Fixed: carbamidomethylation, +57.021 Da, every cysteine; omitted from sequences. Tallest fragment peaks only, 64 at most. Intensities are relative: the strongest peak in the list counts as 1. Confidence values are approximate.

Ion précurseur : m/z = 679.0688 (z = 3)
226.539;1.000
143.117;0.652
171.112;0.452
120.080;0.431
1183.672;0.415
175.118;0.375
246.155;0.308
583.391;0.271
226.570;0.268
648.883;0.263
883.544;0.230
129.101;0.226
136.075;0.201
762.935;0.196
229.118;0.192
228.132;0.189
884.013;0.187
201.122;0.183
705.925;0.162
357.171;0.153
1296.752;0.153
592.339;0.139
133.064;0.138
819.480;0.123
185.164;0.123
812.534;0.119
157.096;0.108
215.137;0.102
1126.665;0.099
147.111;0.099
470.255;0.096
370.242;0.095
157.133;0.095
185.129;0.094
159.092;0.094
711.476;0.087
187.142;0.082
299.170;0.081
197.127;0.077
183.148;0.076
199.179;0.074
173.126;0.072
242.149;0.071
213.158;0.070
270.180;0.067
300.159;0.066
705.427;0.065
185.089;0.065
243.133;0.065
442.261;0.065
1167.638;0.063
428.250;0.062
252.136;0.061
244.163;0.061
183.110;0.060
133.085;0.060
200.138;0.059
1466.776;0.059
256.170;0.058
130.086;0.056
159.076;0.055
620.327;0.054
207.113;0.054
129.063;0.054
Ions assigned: 175.118 -> y1 | 583.391 -> y5 | 711.476 -> y6 | 812.534 -> y7 | 1126.665 -> y10 | 1183.672 -> y11 | 592.339 -> y11²⁺ | 1296.752 -> y12 | 648.883 -> y12²⁺ | 705.427 -> y13²⁺ | 762.935 -> y14²⁺ | 819.480 -> y15²⁺ | 171.112 -> b2 | 270.180 -> b3 | 143.117 -> a2 | 228.132 -> int VGA | 242.149 -> int GAL
Possible identities: {"GIVGALDILGNEATKPLVVR": "99%"}
Calculated monoisotopic mass: 2034.1837 Da | Precursor mass error: +0.4 ppm | Cleavages seen: 12 of 19 | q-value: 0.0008

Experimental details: Recorded for this sample: material: tomb wall material. Proteins were proteolysed with trypsin. Source instrument: Orbitrap Exploris 480.